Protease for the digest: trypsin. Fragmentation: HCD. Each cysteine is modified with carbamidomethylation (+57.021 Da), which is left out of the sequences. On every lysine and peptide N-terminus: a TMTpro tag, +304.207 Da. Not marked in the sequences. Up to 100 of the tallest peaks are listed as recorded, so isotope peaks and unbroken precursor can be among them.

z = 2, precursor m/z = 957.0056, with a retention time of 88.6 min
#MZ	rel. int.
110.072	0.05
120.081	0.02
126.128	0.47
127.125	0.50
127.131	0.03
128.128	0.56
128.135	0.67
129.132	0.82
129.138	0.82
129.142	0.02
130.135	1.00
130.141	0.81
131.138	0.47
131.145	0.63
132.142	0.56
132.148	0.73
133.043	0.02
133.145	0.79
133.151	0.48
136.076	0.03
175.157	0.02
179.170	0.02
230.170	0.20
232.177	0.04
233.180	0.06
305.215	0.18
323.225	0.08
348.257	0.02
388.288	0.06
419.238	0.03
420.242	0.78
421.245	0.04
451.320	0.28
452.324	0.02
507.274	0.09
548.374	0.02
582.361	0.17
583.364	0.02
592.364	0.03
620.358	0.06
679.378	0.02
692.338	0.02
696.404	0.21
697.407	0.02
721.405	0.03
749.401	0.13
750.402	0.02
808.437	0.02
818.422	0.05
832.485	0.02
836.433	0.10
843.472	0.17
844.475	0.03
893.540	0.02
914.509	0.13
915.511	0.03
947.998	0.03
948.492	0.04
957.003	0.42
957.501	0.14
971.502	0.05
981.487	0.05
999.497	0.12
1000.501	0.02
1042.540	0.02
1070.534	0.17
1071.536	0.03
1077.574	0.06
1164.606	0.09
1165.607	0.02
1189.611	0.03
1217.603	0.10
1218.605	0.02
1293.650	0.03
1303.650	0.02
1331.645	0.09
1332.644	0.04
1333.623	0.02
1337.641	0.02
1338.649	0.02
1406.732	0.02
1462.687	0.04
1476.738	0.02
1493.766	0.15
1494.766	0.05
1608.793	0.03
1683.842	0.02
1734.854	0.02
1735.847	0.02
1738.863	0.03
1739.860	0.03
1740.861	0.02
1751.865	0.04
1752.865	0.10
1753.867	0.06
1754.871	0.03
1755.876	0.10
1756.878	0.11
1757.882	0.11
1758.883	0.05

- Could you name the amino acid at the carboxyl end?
  Lysine (K).

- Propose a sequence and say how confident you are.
  N[Deamidated]SLESYAFNMK
Confidence: 99%
Alternatives: -

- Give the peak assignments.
  * 120.08 = imm(F)
* 126.13 = reporter
* 127.13 = reporter
* 127.13 = reporter
* 128.13 = reporter
* 128.14 = reporter
* 129.13 = reporter
* 129.14 = reporter
* 129.14 = reporter
* 130.14 = reporter
* 130.14 = reporter
* 131.14 = reporter
* 131.15 = reporter
* 132.14 = reporter
* 132.15 = reporter
* 133.15 = reporter
* 133.15 = reporter
* 136.08 = imm(Y)
* 305.22 = tag ion
* 420.24 = b1+
* 421.25 = b1+ isotope
* 451.32 = y1+
* 452.32 = y1+ isotope
* 507.27 = b2+
* 582.36 = y2+
* 583.36 = y2+ isotope
* 592.36 = a3+
* 620.36 = b3+
* 679.38 = y3-NH3+
* 696.40 = y3+
* 697.41 = y3+ isotope
* 721.41 = a4+
* 749.40 = b4+
* 750.40 = b4+ isotope
* 808.44 = a5+
* 818.42 = b5-H2O+
* 836.43 = b5+
* 843.47 = y4+
* 844.48 = y4+ isotope
* 914.51 = y5+
* 915.51 = y5+ isotope
* 948.00 = precursor-H2O++
* 948.49 = precursor-NH3++
* 957.00 = precursor++
* 957.50 = precursor++ isotope
* 971.50 = a6+
* 981.49 = b6-H2O+
* 999.50 = b6+
* 1000.50 = b6+ isotope
* 1042.54 = a7+
* 1070.53 = b7+
* 1071.54 = b7+ isotope
* 1077.57 = y6+
* 1164.61 = y7+
* 1165.61 = y7+ isotope
* 1189.61 = a8+
* 1217.60 = b8+
* 1218.61 = b8+ isotope
* 1293.65 = y8+
* 1303.65 = a9+
* 1331.65 = b9+
* 1332.64 = b9+ isotope
* 1406.73 = y9+
* 1462.69 = b10+
* 1476.74 = y10-NH3+
* 1493.77 = y10+
* 1494.77 = y10+ isotope

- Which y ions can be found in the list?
  y1, y2, y3, y4, y5, y6, y7, y8, y9 and y10.